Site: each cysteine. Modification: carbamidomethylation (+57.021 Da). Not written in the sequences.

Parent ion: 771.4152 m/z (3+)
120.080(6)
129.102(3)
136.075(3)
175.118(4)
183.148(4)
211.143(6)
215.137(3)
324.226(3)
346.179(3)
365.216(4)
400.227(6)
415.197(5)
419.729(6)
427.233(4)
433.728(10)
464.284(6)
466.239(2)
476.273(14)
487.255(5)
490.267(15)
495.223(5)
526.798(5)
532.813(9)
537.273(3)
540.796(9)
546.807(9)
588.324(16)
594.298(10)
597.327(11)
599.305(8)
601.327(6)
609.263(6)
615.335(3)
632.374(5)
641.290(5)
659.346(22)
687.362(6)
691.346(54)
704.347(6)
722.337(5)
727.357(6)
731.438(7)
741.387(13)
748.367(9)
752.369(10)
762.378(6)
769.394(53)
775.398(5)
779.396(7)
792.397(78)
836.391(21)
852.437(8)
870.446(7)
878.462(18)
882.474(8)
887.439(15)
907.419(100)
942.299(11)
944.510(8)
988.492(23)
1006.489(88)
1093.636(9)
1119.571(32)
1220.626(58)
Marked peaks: 175.12 = y1, 466.24 = y4, 537.27 = y5, 594.30 = y6, 691.35 = y7, 346.18 = y7(2+), 792.40 = y8, 907.42 = y9, 1006.49 = y10, 1119.57 = y11, 1220.63 = y12, 769.39 = b7, 433.73 = b8(2+), 490.27 = b9(2+), 546.81 = b10(2+), 597.33 = b11(2+), 988.49 = y10-18, 752.37 = b7-17, 588.32 = b11-18(2+), 183.15 = int. LP-28, 211.14 = int. LP, 215.14 = int. IT, 324.23 = int. LPI, 120.08 = imm F, 136.08 = imm Y
What it could be:
1. HADKFGLPIITLVDTPGAYAGR (almost certain, 99%)
PTMs: none
Chemical formula: C106H166N28O30
Explained intensity: 66%
Backbone bonds with an ion: 13 of 21
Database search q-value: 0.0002
Protein: acetyl-CoA carboxytransferase (PPAR00522_LOCUS15319, A0A7S0YKQ0)
Location: 226-247
Observed mass: 2311.224 Da
Residues whose order the peaks leave open: H1-L7, Y19-G21

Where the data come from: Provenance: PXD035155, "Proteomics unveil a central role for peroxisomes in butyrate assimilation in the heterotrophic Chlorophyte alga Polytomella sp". Material from Polytomella sp. SAG 198.80 was analysed. Sample details: strain: SAG 198.80; material: cells; medium: HAP medium with acetate (1 gC/L); time: exponential growth phase. Digested with trypsin. Instrument: Q Exactive HF.